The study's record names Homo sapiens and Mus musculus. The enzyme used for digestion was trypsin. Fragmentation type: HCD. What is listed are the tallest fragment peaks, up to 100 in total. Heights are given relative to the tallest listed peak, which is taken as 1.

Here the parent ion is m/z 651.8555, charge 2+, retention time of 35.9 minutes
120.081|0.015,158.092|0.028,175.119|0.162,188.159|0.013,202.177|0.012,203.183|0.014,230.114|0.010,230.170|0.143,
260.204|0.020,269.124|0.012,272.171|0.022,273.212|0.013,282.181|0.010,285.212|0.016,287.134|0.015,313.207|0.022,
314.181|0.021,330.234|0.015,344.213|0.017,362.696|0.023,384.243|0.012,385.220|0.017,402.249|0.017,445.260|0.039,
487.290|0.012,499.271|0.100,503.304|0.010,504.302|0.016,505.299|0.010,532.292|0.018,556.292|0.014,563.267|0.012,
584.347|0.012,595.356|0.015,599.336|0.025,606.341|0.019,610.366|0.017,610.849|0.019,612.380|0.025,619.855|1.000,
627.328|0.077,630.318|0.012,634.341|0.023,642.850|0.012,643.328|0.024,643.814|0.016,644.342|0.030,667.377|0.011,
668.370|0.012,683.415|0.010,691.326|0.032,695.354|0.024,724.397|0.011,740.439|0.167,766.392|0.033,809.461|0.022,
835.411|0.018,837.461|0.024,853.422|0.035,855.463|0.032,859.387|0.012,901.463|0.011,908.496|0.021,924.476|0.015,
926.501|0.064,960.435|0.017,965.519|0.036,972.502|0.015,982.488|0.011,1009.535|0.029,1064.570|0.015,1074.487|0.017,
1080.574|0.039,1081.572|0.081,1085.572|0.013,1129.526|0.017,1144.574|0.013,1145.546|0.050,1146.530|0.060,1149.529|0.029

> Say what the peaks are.
175.12 [y1], 402.25 [y4], 612.38 [y6], 683.42 [y7], 740.44 [y8], 855.46 [y9], 926.50 [y10], 563.27 [b3], 691.33 [b5], 901.46 [b7], 972.50 [b8], 158.09 [y1-NH3], 314.18 [y3-NH3], 385.22 [y4-NH3], 595.36 [y6-NH3], 837.46 [y9-H2O], 908.50 [y10-H2O], 384.24 [b2-CH4SO], 499.27 [b3-CH4SO], 556.29 [b4-CH4SO], 627.33 [b5-CH4SO], 965.52 [b9-CH4SO], 619.86 [precursor-CH4SO^2], 642.85 [precursor-H2O^2], 282.18 [internal-APL], 230.17 [intact tag]

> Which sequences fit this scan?
1. [+229.1629]-M[+15.9949]ADGAPLAGVR (confidence 99%)